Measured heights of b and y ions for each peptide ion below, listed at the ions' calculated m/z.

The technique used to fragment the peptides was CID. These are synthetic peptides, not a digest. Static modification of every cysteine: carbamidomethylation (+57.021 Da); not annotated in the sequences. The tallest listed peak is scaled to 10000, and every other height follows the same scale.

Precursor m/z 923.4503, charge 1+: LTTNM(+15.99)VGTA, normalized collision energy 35
```
316.187	540 (b3)
494.228	946 (y5)
577.265	4055 (b5)
608.271	135 (y6)
676.333	10000 (b6)
709.319	2297 (y7)
733.355	5405 (b7)
810.366	1487 (y8)
834.403	8242 (b8)
```

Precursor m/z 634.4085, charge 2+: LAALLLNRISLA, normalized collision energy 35
```
203.139	600 (y2)
256.166	200 (b3)
290.171	800 (y3)
369.250	400 (b4)
403.255	900 (y4)
433.285	1200 (b8 2+)
450.287	200 (y8 2+)
482.334	700 (b5)
489.827	2200 (b9 2+)
506.829	300 (y9 2+)
533.343	4900 (b10 2+)
542.348	1600 (y10 2+)
559.356	700 (y5)
577.866	2100 (y11 2+)
589.885	10000 (b11 2+)
595.418	1600 (b6)
673.399	600 (y6)
709.461	300 (b7)
786.483	1100 (y7)
865.562	1801 (b8)
899.567	300 (y8)
978.646	3799 (b9)
1012.651	100 (y9)
1065.678	2500 (b10)
1083.688	200 (y10)
1154.726	500 (y11)
```

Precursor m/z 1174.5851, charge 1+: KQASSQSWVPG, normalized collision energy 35
```
630.321	200 (b6)
717.353	200 (b7)
903.432	1100 (b8)
1002.500	10000 (b9)
1099.553	200 (b10)
```

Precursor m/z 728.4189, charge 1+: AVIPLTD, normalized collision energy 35
```
235.092	200 (y2)
381.250	100 (b4)
445.229	10000 (y4)
494.334	400 (b5)
558.313	600 (y5)
595.381	1200 (b6)
```

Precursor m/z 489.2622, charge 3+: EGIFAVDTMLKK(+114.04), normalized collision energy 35
```
187.071	200 (b2)
195.129	100 (y2 2+)
251.671	200 (y3 2+)
261.156	800 (y1)
300.155	200 (b3)
317.191	400 (y4 2+)
367.715	800 (y5 2+)
389.251	1300 (y2)
425.229	10000 (y6 2+)
447.224	200 (b4)
474.763	9902 (y7 2+)
502.335	1801 (y3)
510.281	6602 (y8 2+)
518.261	500 (b5)
583.816	3401 (y9 2+)
603.315	500 (b11 2+)
617.329	300 (b6)
633.375	1000 (y4)
640.358	600 (y10 2+)
668.868	400 (y11 2+)
732.356	200 (b7)
734.423	600 (y5)
833.404	200 (b8)
849.450	400 (y6)
```